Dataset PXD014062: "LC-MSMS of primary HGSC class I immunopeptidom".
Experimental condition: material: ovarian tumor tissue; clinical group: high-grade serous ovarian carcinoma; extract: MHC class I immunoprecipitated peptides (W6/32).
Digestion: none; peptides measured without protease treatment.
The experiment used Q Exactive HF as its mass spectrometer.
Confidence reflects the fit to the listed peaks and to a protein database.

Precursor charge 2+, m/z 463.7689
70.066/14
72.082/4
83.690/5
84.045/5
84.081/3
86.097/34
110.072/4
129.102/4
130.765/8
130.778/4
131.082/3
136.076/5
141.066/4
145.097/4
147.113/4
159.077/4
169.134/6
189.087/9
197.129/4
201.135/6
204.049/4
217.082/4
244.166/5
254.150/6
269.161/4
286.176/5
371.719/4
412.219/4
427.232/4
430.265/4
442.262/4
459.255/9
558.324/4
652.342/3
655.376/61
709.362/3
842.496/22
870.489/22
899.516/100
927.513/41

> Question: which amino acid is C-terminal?
The residue is lysine (K).

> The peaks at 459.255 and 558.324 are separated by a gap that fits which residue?
Difference 99.069, in line with valine (V) (residue mass 99.068).

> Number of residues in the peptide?
9 residues long.

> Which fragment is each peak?
m/z 70.066: immonium P
m/z 72.082: immonium V
m/z 84.045: immonium Q-NH3
m/z 84.081: immonium K-NH3
m/z 86.097: immonium L/I
m/z 129.102: y1-H2O
m/z 131.082: a2
m/z 141.066: b2-H2O
m/z 147.113: y1
m/z 159.077: b2
m/z 244.166: y2
m/z 254.150: b3-H2O
m/z 412.219: int PVSQ
m/z 459.255: y4
m/z 558.324: y5
m/z 655.376: y6

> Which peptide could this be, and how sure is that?
GTLPVSQPK [very high, 99%]

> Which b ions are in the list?
b2.

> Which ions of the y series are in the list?
y1, y2, y4, y5 and y6.

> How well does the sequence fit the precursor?
The theoretical value, m/z 463.7689, yields a relative error of 0.0 ppm.